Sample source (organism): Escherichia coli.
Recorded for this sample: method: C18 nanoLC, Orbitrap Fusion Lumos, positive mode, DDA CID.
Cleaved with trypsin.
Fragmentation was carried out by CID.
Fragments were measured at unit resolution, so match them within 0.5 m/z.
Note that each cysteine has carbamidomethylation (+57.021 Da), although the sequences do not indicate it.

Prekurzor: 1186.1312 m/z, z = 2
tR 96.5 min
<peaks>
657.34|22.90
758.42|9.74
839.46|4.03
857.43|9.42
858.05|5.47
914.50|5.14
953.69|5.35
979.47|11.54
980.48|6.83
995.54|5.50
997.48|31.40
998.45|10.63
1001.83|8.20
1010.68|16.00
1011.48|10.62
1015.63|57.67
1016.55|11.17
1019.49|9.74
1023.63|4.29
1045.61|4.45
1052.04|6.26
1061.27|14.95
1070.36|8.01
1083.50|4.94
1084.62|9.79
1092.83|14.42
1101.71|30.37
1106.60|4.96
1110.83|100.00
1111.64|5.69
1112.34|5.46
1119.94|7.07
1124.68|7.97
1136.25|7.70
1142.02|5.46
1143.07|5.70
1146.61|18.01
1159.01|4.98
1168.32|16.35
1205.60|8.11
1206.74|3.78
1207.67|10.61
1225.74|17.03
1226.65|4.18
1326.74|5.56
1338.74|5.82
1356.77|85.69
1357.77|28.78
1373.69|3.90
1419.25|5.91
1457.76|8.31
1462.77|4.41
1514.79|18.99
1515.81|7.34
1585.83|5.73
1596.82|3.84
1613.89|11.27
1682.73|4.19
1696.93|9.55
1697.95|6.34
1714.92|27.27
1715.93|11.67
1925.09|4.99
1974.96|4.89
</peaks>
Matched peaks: 657.34 is y6; 758.42 is y7 +T; 1045.61 is y10 +TDA; 1146.61 is y11 +T; 1356.77 is y13 +PL; 1457.76 is y14 +T; 1514.79 is y15 +G; 1974.96 is y20; 857.43 is b9; 914.50 is b10 +G; 1015.63 is b11 +T; 1225.74 is b13 +PL; 1326.74 is b14 +T; 1613.89 is b17 +TDA; 1714.92 is b18 +T; 1925.09 is b20 +PL; 1338.74 is y13-H2O; 839.46 is b9-H2O; 997.48 is b11-H2O; 1207.67 is b13-H2O; 1596.82 is b17-NH3; 1696.93 is b18-H2O; 1084.62 is a12; 1016.55 is b11 isotope; 1226.65 is b13 isotope; 1357.77 is y13 isotope; 1515.81 is y15 isotope; 1715.93 is b18 isotope
Top hit: LAIVSTSNAGTPLTTDATPLLTVD (90%)
PTMs: none
Elemental formula: C103H175N25O38
Calculated monoisotopic mass: 2370.2530 Da
Precursor mass error: -2.2 ppm
Cleavages seen: 9 of 23
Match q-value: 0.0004
Residues the ladder does not order: L1-V4, S5-A9, P12-L13, T15-A17, P19-L20, L21-D24